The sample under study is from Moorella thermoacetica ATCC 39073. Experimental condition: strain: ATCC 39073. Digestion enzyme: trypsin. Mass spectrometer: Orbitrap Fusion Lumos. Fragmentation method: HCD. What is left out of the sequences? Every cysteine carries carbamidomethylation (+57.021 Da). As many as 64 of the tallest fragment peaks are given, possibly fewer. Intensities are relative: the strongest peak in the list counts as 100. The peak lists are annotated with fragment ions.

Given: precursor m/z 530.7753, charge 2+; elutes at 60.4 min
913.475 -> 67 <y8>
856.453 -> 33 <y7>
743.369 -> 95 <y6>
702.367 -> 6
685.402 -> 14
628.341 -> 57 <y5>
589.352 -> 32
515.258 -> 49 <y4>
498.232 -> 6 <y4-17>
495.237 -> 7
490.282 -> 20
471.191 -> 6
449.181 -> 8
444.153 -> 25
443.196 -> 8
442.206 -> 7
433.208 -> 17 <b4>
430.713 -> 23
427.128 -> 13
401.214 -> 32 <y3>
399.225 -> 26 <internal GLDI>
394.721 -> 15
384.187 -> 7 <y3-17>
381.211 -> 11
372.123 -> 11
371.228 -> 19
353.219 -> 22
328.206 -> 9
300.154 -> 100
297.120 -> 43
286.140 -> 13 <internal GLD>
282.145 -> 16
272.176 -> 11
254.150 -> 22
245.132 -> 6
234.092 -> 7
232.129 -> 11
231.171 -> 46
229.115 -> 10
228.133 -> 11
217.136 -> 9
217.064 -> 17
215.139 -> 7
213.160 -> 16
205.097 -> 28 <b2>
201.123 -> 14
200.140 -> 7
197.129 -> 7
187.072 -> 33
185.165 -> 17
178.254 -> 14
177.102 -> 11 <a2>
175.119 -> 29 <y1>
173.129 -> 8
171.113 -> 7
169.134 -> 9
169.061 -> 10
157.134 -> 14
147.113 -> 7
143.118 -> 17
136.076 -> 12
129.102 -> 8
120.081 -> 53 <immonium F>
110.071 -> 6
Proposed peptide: FGLDINPER
Probability correct: 0.99
Not ruled out: none close
PTMs: none
Calculated mass: 1059.5349 Da
Error: +1.1 ppm
Share of listed intensity explained: 40%
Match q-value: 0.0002
Protein match: Xylose isomerase (Moth_2026, Q2RGW7)
Position in protein: 306-314
Protein's organism: Moorella thermoacetica
Measured neutral mass: 1059.536 Da